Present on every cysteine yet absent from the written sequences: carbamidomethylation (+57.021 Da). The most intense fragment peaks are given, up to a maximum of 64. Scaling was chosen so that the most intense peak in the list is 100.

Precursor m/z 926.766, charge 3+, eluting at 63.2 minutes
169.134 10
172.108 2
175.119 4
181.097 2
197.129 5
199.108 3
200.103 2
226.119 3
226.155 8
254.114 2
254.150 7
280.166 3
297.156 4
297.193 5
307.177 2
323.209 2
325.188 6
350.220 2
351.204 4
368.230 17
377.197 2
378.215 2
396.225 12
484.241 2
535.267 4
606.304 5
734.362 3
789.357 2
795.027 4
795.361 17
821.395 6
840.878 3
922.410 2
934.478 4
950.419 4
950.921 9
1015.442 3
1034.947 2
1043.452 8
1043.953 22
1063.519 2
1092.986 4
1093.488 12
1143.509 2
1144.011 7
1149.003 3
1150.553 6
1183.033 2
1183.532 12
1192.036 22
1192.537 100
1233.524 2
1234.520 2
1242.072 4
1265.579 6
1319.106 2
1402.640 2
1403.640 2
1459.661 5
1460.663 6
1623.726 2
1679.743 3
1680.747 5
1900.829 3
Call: AAGPVPTVGEGYGYGHDSELSQASAAMR - 99%
Modified residues: none; Elemental formula: C118H180N34O42S; Calculated mass: 2777.2715 Da; Bonds covered: 20 of 27; Protein: RNA binding motif protein 4 (H671_3g10081, G3I4K9); Stretches of unproven order: A1-G3, G9-E10, G11-Y12, G13-Y14, S24-A25, A26-M27
Peak identities:
169.134  internal PV-CO
172.108  a3
175.119  y1
181.097  internal PT-H2O
197.129  internal PV
199.108  internal PT
200.103  b3
226.119  internal AGP
254.150  internal GPV
297.156  b4
325.188  internal AGPV
351.204  internal GPVP
368.230  a5
377.197  y3
378.215  b5-H2O
396.225  b5
484.241  internal PTVGE
535.267  y5
606.304  y6
734.362  y7
821.395  y8
934.478  y9
950.419  y18^2+
1034.947  y20-NH3^2+
1043.452  y20^2+
1063.519  y10
1092.986  y21^2+
1143.509  y22^2+
1150.553  y11
1183.033  y23-H2O^2+
1183.532  y23-NH3^2+
1192.036  y23^2+
1192.537  b25-H2O^2+
1265.579  y12
1402.640  y13
1403.640  y13 iso1
1459.661  y14
1460.663  y14 iso1
1679.743  y16
1680.747  y16 iso1

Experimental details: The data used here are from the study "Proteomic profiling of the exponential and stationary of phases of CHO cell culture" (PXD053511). Organism of origin: Cricetulus griseus. Conditions of this sample: strain: CHO-K1GS (non-antibody producing); material: cell pellet; medium: CD FortiCHO with 4 mM L-glutamine; treatment: cycloheximide before harvest; dose: 100 µg/ml for 5 min; time: 96 h (exponential phase). The enzyme used for digestion was trypsin. Instrument and fragmentation method: Orbitrap Eclipse, HCD.